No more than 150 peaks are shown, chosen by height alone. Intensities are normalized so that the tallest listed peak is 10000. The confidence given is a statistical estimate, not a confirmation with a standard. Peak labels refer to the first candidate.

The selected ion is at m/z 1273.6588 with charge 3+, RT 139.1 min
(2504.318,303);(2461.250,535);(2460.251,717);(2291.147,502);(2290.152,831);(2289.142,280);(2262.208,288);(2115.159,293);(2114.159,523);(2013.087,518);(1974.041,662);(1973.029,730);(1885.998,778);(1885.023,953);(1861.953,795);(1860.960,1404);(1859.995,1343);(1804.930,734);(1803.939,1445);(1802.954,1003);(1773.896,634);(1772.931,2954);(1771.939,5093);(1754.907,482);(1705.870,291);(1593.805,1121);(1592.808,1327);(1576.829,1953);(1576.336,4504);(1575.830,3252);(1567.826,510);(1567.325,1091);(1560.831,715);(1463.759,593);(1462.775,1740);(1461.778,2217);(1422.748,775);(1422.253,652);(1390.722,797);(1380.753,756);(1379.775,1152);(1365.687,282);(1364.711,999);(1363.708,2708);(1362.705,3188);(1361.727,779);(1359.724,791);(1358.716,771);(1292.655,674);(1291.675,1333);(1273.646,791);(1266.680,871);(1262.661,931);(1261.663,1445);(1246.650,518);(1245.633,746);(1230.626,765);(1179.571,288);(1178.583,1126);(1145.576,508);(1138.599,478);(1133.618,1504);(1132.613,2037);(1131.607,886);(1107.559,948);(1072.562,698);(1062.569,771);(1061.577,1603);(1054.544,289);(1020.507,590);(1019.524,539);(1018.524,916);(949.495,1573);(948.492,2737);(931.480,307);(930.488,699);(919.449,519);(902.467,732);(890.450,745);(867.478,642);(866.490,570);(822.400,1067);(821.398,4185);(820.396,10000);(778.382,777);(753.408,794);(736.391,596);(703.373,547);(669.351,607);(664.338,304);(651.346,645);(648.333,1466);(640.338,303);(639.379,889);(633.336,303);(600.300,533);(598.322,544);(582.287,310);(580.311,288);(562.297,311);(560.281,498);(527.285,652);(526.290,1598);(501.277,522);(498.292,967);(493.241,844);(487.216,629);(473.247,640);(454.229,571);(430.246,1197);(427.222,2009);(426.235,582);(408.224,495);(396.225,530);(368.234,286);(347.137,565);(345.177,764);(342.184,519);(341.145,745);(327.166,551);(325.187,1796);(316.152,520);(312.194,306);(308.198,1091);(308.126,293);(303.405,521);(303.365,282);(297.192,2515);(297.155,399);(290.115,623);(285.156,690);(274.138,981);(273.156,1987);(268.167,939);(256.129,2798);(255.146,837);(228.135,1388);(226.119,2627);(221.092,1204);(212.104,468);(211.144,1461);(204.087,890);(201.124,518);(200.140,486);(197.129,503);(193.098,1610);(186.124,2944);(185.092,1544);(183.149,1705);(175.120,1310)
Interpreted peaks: 175.120 -> y1 +R; 430.246 -> y4 +PAS; 501.277 -> y5 +A; 664.338 -> y6 +Y; 778.382 -> y7 +N; 1020.507 -> y9 +LE; 1107.559 -> y10 +S; 1178.583 -> y11 +A; 1291.675 -> y12 +I; 1390.722 -> y13 +V; 1560.831 -> y15 +GL; 1771.939 -> y17 +PN; 1885.023 -> y18 +L; 2013.087 -> y19 +K; 2114.159 -> y20 +T; 1422.253 -> y26^2+; 1575.830 -> y29^2+ +PPL; 274.138 -> b3 +TTA; 345.177 -> b4 +A; 669.351 -> b8; 1705.870 -> b17; 1754.907 -> y17-NH3; 1567.325 -> y29-NH3^2+; 185.092 -> b2-H2O; 256.129 -> b3-H2O; 327.166 -> b4-H2O; 651.346 -> b8-H2O; 226.119 -> internal PAG; 228.135 -> internal AGV; 285.156 -> internal NGL; 297.155 -> internal APAG; 308.198 -> internal PPL; 325.187 -> internal LPN; 341.145 -> internal PQD; 454.229 -> internal LPQD; 648.333 -> internal PPLPQD; 1422.748 -> y26^2+ isotope; 1567.826 -> y29-NH3^2+ isotope; 1576.336 -> y29^2+ isotope; 1576.829 -> y29^2+ 2nd isotope; 1772.931 -> y17 isotope; 2115.159 -> y20 isotope
Peptide call: TTAAPAGVPPLPQDLEFTKLPNGLVIASLENYAPASR
Match probability: 0.90
PTMs: none
Formula: C173H276N44O53
Calculated mass: 3818.0254 Da
Precursor error: -18.5 ppm
Intensity explained: 32%
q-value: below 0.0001
Protein match: Ubiquinol-cytochrome c reductase core protein 2 (UQCRC2, A0ABI7YQ76)
Species: Felis catus
Neutral mass: 3817.955 Da

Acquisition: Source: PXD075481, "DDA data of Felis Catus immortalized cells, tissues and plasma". Biological source: Felis catus. Sample details: material: brain tissue; health: healthy. Proteolysis: trypsin. Mass spectrometer Q Exactive HF, fragmentation HCD.